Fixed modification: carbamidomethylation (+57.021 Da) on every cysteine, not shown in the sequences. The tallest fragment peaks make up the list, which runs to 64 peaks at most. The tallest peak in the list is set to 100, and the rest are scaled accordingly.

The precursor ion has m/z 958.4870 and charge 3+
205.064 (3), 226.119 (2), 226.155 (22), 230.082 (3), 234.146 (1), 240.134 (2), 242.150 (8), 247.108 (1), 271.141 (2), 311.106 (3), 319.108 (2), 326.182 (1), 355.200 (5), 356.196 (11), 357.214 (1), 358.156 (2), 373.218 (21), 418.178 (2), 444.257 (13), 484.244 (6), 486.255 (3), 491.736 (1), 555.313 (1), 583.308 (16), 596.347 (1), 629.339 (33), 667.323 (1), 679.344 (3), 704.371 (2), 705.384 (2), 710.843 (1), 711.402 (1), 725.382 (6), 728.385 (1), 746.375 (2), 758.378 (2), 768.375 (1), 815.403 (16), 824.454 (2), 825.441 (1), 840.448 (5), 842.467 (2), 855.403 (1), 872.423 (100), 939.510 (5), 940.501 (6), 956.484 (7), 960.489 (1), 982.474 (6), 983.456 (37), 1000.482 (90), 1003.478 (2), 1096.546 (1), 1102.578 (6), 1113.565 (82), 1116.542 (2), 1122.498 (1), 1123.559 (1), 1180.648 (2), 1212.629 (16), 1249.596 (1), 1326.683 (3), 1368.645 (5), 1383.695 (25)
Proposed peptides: {"AGIPKEEVKEVYM[+15.9949]GNVIQGGEGQAPTR": "confident"}
Elemental formula: C123H201N35O42S
Monoisotopic mass: 2872.4389 Da
Mass error: +0.1 ppm
Backbone bonds with an ion: 16 of 26
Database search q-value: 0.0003
Protein's organism: Mus musculus
Measured neutral mass: 2872.439 Da
Marked peaks: M[+15.9949]G internal at 205.064, PK internal at 226.155, b3 at 242.150, GNV internal at 271.141, YM[+15.9949] internal at 311.106, M[+15.9949]GN internal at 319.108, PKE internal at 355.200, y3-NH3 at 356.196, EVK internal at 357.214, y3 at 373.218, M[+15.9949]GNV internal at 418.178, y4 at 444.257, PKEE internal at 484.244, KEEV internal at 486.255, y10-H2O++ at 491.736, PKEEV internal at 583.308, b6 at 596.347, y6 at 629.339, PKEEVK internal at 711.402, b7 at 725.382, y7 at 758.378, y8 at 815.403, b8 at 824.454, y9-NH3 at 855.403, y9 at 872.423, y10-H2O at 982.474, y10-NH3 at 983.456, y10 at 1000.482, y11-NH3 at 1096.546, y11 at 1113.565, b11 at 1180.648, y12 at 1212.629, y13 at 1326.683, y14 at 1383.695

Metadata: Species of origin: Mus musculus. Recorded for this sample: material: heart mitochondria; extract: digitonin, BN-PAGE gel slices. The peptides result from digestion with trypsin. Mass spectrometer: Q Exactive. Fragments with a clear isotope pattern were recalculated as singly charged ions.